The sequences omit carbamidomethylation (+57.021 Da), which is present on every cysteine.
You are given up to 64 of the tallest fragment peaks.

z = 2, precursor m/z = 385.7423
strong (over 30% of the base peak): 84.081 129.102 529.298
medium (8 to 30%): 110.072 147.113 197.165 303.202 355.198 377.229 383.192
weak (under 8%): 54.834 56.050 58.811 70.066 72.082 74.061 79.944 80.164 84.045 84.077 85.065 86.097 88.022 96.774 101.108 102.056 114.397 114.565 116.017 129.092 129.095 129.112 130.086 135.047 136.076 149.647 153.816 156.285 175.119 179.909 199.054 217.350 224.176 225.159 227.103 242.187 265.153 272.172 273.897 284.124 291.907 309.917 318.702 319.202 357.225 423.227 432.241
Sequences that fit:
- KLPEGVK (fairly confident, 95%)
Modifications: none | Backbone bonds with an ion: 4 of 6 | Species: Escherichia coli | Residues the ladder does not order: K1-L2, G5-V6
Peak assignments:
147.113	y1
303.202	y3
432.241	y4
529.298	y5
265.153	y5(2+)
242.187	b2
129.102	y1-H2O
130.086	y1-NH3
224.176	b2-H2O
225.159	b2-NH3
101.108	a1
377.229	precursor-NH3(2+)
284.124	int PEG
383.192	int PEGV
70.066	immonium P
72.082	immonium V
84.045	immonium E-H2O
84.081	immonium K-NH3
86.097	immonium L/I
102.056	immonium E

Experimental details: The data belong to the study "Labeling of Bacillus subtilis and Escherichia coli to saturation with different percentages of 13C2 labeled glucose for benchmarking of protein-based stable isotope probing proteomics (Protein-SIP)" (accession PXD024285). The study's record names Escherichia coli and Bacillus subtilis subsp. subtilis 6051-HGW. Recorded for this sample: strain: K12; material: cells; medium: M9 minimal medium with glucose; treatment: glucose-2-13C labeling; dose: 0% 13C2 glucose (natural abundance). Protein digestion was performed with trypsin. Instrument and fragmentation method: Q Exactive Plus, HCD.